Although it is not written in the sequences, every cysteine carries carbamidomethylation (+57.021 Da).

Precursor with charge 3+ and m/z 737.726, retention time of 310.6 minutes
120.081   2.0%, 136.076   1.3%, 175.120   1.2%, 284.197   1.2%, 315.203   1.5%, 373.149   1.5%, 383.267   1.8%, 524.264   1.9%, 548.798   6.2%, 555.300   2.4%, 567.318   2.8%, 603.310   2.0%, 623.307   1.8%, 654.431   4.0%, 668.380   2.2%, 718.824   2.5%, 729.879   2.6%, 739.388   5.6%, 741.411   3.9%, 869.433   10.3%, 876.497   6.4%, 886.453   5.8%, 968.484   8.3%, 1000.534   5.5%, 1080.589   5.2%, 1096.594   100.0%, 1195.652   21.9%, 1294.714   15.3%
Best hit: SDATCVGLLVVPLW(diox)LSVHGR
Reliability: 40%
Other possibilities: another sequence or form, probability 60%
Precursor neutral mass: 2210.156 Da
Peak labels: y1 = 175.120; internal-GLL = 284.197; internal-VGLL = 383.267; y9 2+ = 548.798; y5 = 555.300; y6 = 668.380; y7-NH3 = 869.433; y7 = 886.453; y9 = 1096.594; y10 = 1195.652; y11 = 1294.714

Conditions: Species in the dataset: Homo sapiens and Toxoplasma gondii RH. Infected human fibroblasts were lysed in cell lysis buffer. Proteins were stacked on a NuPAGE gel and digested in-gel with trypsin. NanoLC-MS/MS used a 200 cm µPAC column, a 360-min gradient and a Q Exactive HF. Sample conditions: strain: RH AP2XII-1 mAID / AP2XI-2 mAID; material: infected human foreskin fibroblast cells; genotype: AP2XII-1 and AP2XI-2 conditional double knockdown (auxin-inducible degron); treatment: indole-3-acetic acid (AP2 depletion); time: 48 h; medium: DMEM with 10% fetal bovine serum. Cleaved with trypsin. Spectra were acquired on Q Exactive HF.